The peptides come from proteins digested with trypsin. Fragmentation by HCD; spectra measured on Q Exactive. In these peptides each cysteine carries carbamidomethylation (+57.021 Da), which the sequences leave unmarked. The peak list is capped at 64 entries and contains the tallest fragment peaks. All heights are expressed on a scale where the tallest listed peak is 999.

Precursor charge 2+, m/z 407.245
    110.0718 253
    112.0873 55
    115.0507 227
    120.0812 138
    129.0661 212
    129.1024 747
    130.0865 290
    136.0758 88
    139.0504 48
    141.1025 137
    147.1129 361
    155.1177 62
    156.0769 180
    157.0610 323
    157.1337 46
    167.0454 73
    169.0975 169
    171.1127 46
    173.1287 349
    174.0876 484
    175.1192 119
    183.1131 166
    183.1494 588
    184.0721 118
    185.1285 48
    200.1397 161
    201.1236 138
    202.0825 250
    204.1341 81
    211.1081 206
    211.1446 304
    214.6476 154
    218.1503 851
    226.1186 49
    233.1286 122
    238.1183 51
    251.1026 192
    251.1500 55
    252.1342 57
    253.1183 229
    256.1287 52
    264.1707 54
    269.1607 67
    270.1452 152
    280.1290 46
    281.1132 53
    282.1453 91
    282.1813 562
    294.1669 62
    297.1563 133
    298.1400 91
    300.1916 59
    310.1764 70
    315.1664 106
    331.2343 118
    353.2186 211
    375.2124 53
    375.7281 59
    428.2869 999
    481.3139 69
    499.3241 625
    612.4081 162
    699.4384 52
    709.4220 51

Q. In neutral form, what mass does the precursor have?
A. The m/z less the proton mass (1.00728), all multiplied by 2, is 812.475 Da.

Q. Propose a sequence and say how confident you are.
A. NSLAPIAK
Estimated probability: 0.99
Other possibilities: none close

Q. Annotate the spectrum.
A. 147.1129: y(1), 218.1503: y(2), 331.2343: y(3), 428.2869: y(4), 214.6476: y(4)^2+, 499.3241: y(5), 612.4081: y(6), 699.4384: y(7), 202.0825: b(2), 315.1664: b(3), 129.1024: y(1)-H2O, 130.0865: y(1)-NH3, 200.1397: y(2)-H2O, 201.1236: y(2)-NH3, 184.0721: b(2)-H2O, 297.1563: b(3)-H2O, 298.1400: b(3)-NH3, 174.0876: a(2), 141.1025: int. AP-CO, 157.1337: int. LA-CO, 169.0975: int. AP, 183.1494: int. PI-CO, 185.1285: int. LA, 211.1446: int. PI, 282.1813: int. LAP, 353.2186: int. APIA

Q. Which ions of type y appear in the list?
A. y1, y2, y3, y4, y5, y6 and y7.